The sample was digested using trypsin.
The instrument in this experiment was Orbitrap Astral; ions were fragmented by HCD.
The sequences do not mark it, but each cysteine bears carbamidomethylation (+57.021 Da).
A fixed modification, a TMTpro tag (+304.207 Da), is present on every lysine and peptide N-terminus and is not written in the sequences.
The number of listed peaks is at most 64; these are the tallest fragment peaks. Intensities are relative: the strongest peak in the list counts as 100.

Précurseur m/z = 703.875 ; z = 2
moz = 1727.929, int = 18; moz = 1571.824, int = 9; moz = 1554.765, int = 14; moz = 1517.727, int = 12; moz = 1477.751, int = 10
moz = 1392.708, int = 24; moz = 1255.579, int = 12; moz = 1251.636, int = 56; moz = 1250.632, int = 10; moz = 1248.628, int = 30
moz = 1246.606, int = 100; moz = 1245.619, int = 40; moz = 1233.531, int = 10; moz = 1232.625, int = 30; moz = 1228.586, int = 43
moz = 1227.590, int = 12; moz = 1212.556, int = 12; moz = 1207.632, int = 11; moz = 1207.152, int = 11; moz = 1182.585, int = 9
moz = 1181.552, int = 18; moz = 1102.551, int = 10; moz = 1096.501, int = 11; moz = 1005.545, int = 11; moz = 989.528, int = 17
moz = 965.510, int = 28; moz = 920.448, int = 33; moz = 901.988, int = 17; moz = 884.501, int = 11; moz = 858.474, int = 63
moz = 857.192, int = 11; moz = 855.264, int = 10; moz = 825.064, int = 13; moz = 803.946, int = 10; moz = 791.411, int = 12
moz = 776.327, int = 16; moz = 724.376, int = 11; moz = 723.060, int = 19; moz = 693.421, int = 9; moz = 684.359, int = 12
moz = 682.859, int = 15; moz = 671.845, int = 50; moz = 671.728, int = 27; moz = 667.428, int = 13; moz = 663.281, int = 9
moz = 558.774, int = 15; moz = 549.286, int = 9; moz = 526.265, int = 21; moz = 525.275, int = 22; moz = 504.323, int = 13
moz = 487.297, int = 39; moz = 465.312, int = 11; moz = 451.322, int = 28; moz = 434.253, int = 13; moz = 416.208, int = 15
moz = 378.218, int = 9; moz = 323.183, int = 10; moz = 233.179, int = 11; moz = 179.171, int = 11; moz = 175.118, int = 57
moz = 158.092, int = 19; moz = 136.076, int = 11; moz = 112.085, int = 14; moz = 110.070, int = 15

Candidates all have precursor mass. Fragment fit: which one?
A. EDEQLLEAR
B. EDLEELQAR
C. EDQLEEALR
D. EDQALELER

B. Matched b and y ions by option: 5 for A, 8 for B, 5 for C and 5 for D.

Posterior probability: 98%
Peaks accounted for:
112.09,immonium R-17
158.09,y1-17
175.12,y1
434.25,b1
487.30,y4
549.29,b2
791.41,b4
858.47,y7
920.45,b5
1232.63,b8